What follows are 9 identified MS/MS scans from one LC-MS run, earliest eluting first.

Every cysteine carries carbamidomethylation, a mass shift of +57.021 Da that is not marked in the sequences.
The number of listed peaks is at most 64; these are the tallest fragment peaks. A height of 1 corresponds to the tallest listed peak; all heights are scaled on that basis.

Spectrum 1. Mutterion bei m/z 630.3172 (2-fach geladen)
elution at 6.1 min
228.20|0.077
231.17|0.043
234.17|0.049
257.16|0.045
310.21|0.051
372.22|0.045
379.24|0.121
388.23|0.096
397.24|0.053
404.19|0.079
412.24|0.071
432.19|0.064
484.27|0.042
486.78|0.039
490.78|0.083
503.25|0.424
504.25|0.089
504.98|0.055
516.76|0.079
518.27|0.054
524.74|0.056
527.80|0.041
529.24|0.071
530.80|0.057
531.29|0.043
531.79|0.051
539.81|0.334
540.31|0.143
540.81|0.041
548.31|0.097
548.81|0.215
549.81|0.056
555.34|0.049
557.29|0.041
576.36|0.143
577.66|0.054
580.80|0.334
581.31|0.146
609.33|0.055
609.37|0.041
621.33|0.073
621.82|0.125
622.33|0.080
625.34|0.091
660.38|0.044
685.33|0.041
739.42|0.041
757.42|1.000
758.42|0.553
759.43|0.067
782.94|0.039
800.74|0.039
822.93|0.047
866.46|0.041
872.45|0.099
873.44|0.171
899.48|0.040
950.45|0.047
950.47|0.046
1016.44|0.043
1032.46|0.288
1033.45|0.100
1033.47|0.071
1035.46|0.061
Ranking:
- VKCDPRHGKY - very high
Bonds covered: 8 of 9
Explained peaks:
b2	228.20
y2	310.21
b3	388.23
b4	503.25
y4	504.25
y8^2+	516.76
b9^2+	539.81
y9^2+	580.80
precursor-18^2+	621.33
y5	660.38
y6	757.42
y6 13C	758.42
y7	872.45
b8	950.45
y8	1032.46
y8 13C	1033.45

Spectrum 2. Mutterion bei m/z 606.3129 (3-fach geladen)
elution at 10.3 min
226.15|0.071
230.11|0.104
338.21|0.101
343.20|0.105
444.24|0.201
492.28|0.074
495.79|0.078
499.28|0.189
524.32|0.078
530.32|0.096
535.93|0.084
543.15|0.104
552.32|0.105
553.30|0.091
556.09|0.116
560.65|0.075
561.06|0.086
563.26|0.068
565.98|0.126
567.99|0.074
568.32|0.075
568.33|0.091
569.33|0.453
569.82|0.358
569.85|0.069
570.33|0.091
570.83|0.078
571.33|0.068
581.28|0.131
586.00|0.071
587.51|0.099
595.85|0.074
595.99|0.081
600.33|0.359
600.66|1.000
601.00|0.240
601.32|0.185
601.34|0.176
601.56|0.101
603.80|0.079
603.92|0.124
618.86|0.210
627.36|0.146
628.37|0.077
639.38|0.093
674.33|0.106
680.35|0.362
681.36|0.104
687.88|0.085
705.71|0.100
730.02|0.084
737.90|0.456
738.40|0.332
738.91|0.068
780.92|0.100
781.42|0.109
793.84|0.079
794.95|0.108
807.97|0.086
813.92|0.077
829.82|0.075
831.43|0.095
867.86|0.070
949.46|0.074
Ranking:
- DNITHVPGGGNKKIETH - very high
Bonds covered: 10 of 16
Explained peaks:
b2	230.11
b3	343.20
b4	444.24
y4	499.28
y15^3+	530.32
b5-18	563.26
y16^3+	568.33
y11^2+	569.33
b5	581.28
b12^2+	595.99
precursor-18^3+	600.66
y12^2+	618.86
y5	627.36
y5 13C	628.37
b6	680.35
b6 13C	681.36
y14^2+	737.90
b15^2+	780.92
b16^2+	831.43

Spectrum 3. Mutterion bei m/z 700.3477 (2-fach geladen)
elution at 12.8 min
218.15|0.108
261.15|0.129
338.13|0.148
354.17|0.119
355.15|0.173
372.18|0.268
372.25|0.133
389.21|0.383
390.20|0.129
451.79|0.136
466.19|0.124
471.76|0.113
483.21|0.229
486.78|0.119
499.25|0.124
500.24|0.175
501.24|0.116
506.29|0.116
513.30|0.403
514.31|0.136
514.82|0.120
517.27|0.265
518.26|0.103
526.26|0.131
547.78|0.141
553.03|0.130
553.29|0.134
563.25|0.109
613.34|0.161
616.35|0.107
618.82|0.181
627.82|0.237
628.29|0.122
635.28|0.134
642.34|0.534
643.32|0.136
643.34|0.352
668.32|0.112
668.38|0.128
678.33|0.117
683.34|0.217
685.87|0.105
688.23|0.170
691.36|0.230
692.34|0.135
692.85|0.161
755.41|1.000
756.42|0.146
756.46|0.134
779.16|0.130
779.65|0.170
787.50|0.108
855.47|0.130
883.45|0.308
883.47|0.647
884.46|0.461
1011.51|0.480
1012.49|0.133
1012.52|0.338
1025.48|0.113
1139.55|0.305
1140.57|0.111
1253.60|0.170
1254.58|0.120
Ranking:
- RNIEELQQQNQ - very high
Bonds covered: 7 of 10
Explained peaks:
y2	261.15
y3-17	372.18
y3	389.21
y3 13C	390.20
y4-18	499.25
y4-17	500.24
b4	513.30
b4 13C	514.31
y4	517.27
y4 13C	518.26
y5-17	628.29
b5	642.34
b5 13C	643.32
precursor-18^2+	691.36
b6	755.41
b6 13C	756.42
a7	855.47
b7	883.47
b7 13C	884.46
b8	1011.51
b8 13C	1012.49
b9	1139.55
b9 13C	1140.57
b10	1253.60
b10 13C	1254.58

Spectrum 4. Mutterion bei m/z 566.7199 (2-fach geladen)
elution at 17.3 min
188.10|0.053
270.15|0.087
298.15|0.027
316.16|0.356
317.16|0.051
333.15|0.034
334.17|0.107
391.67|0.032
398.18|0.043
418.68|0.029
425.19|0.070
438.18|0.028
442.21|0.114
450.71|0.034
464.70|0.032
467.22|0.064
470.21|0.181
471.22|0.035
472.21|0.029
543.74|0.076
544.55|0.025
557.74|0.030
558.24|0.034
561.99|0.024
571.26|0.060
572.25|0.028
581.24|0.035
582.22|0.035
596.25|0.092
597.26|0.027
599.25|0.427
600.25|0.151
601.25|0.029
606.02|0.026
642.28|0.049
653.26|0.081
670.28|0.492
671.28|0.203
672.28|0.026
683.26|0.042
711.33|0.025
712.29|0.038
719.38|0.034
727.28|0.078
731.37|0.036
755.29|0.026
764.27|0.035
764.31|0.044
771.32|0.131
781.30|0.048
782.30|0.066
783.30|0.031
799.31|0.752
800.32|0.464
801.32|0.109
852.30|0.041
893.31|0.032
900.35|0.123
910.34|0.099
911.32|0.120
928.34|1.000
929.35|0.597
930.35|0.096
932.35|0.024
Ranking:
- SNMHEAEEW - very high
Bonds covered: 6 of 8
Explained peaks:
b3-17	316.16
b3	333.15
y2	334.17
a4	442.21
b4	470.21
b4 13C	471.22
precursor-18^2+	557.74
a5	571.26
b5-18	581.24
b5	599.25
b5 13C	600.25
a6	642.28
b6-17	653.26
b6	670.28
b6 13C	671.28
a7	771.32
b7-18	781.30
b7	799.31
y6	800.32
y6 13C	801.32
a8	900.35
b8-18	910.34
b8-17	911.32
b8	928.34
b8 13C	929.35

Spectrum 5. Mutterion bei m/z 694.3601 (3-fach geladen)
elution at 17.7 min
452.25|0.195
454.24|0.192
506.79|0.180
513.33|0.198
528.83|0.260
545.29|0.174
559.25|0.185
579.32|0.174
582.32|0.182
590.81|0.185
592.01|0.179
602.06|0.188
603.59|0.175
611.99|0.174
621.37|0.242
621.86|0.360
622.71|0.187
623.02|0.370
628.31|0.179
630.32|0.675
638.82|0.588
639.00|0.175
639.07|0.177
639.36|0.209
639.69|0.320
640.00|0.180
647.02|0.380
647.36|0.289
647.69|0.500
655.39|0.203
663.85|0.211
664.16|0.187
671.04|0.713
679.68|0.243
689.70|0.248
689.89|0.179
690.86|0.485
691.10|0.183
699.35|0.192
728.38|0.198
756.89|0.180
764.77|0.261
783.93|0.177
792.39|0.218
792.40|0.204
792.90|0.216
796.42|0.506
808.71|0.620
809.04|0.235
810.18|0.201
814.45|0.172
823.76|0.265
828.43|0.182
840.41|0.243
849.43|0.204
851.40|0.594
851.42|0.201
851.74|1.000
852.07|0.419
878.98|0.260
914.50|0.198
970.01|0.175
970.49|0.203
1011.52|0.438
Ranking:
- AAGGKIESNLESKVDKKCF - high
Bonds covered: 9 of 18
Explained peaks:
y3	454.24
b12^2+	579.32
y4	582.32
y17^3+	647.02
y18^3+	671.04
y13^2+	792.39
y6	796.42
b16^2+	814.45
b9	828.43
y17^2+	970.01
y8	1011.52

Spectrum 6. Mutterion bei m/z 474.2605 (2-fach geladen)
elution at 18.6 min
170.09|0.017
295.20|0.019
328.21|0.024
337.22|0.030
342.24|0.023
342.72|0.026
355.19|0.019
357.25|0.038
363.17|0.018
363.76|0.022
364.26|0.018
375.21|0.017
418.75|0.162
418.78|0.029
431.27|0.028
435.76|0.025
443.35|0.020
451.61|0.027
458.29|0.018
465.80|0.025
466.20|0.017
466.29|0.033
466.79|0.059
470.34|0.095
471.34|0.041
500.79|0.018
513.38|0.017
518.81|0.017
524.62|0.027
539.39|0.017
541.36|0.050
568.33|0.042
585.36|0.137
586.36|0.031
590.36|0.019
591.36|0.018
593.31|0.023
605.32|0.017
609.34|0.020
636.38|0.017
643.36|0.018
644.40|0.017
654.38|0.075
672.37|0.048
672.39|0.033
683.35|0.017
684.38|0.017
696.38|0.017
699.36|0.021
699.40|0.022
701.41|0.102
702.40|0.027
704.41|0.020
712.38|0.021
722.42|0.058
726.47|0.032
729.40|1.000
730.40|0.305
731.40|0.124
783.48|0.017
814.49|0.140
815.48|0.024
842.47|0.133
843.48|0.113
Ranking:
- RTVLDSGIS - very high
Bonds covered: 5 of 8
Explained peaks:
b3	357.25
b4	470.34
b4 13C	471.34
b5-17	568.33
b5	585.36
b5 13C	586.36
b6-18	654.38
a7	701.41
b7-17	712.38
b7	729.40
b7 13C	730.40
a8	814.49
b8	842.47

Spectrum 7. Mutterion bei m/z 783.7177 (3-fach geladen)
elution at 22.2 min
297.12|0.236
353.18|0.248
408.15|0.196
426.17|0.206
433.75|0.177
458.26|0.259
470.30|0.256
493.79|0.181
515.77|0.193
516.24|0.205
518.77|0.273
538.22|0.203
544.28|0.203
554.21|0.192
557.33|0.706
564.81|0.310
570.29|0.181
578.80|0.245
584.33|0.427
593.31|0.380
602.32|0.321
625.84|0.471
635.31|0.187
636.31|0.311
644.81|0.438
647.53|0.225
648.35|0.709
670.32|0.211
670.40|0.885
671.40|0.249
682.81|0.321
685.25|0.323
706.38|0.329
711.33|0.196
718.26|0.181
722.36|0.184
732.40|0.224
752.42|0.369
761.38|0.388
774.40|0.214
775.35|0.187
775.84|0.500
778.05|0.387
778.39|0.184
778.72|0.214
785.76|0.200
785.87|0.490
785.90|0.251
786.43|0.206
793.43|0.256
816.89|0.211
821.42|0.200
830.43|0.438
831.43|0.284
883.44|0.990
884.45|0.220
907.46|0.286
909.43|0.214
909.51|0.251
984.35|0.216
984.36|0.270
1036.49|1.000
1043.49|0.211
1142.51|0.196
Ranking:
- SRDVVICPDASLEDAKKEGPY - high
Bonds covered: 6 of 20
Explained peaks:
y5^2+	297.12
b4	458.26
y9^2+	518.77
b5 or b10^2+	557.33
y5	593.31
b12-18^2+	648.35
b6	670.40
b6 13C	671.40
y7-18	774.40
precursor-18^3+	778.05
b7	830.43
b7 13C	831.43
y8	907.46
b8-18	909.51
y9	1036.49

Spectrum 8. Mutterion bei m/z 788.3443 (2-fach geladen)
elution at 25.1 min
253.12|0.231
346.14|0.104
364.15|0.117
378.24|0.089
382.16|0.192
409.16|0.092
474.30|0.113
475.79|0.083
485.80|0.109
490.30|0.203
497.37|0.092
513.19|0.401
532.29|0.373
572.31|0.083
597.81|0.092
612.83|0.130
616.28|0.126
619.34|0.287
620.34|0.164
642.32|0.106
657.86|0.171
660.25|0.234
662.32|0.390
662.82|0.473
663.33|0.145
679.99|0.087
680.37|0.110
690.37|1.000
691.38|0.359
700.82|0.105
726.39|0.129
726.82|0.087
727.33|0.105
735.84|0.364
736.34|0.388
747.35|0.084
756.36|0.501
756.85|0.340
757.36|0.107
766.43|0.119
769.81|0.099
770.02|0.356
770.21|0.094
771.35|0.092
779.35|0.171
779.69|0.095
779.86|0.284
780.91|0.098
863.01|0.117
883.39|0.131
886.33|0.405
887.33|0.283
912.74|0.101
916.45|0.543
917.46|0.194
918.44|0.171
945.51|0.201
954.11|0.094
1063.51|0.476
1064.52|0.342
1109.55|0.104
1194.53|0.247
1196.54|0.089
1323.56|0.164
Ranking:
- APIHAEAPEFMEM[Oxidation]S - very high
Bonds covered: 8 of 13
Explained peaks:
y2	253.12
y3-18	364.15
y3	382.16
b5	490.30
y4	513.19
b10^2+	532.29
b11^2+	597.81
b6	619.34
y5	660.25
b12^2+	662.32
b7	690.37
b7 13C	691.38
b13^2+	735.84
precursor-18^2+	779.35
y7	886.33
y7 13C	887.33
b9	916.45
b9 13C	917.46
b10	1063.51
b10 13C	1064.52
b11	1194.53
b12	1323.56

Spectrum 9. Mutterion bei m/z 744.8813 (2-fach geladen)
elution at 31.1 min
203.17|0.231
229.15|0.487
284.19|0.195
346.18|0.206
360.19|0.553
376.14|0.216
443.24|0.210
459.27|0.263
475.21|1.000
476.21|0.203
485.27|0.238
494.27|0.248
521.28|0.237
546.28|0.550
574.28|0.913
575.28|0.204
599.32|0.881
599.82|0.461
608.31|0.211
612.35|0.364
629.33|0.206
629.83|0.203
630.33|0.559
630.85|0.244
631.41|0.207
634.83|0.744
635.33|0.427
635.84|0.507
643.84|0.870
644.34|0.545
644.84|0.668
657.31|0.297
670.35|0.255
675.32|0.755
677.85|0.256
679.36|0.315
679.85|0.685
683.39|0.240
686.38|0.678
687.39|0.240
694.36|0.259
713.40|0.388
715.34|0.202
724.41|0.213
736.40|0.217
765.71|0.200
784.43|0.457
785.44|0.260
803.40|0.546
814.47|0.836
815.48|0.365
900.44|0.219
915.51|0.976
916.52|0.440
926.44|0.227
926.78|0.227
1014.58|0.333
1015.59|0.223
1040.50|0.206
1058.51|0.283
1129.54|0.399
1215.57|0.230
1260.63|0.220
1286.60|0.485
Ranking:
- VEMDVTKPDLSAAL - very high
Bonds covered: 10 of 13
Explained peaks:
y2	203.17
b2	229.15
b3	360.19
b4	475.21
b4 13C	476.21
a5	546.28
b5	574.28
b5 13C	575.28
b11^2+	608.31
y12^2+	630.85
b12^2+	643.84
b6-18	657.31
b6	675.32
b13^2+	679.36
y7	686.38
y7 13C	687.39
b7	803.40
y8	814.47
y8 13C	815.48
b8	900.44
y9	915.51
y9 13C	916.52
y10	1014.58
y10 13C	1015.59
y11	1129.54
b11	1215.57
y12	1260.63
b12	1286.60

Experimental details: The specimen is from Homo sapiens. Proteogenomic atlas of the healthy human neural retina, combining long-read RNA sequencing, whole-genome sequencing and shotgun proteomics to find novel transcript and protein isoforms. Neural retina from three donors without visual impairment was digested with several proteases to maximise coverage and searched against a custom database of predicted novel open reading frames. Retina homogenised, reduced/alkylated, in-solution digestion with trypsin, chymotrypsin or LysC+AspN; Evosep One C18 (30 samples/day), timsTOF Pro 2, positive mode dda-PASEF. The sample: material: neural retina; clinical group: healthy (no visual impairment). The proteins underwent chymotrypsin digestion. The data come from timsTOF Pro 2. Low-resolution MS/MS; allow 0.5 m/z on fragment masses.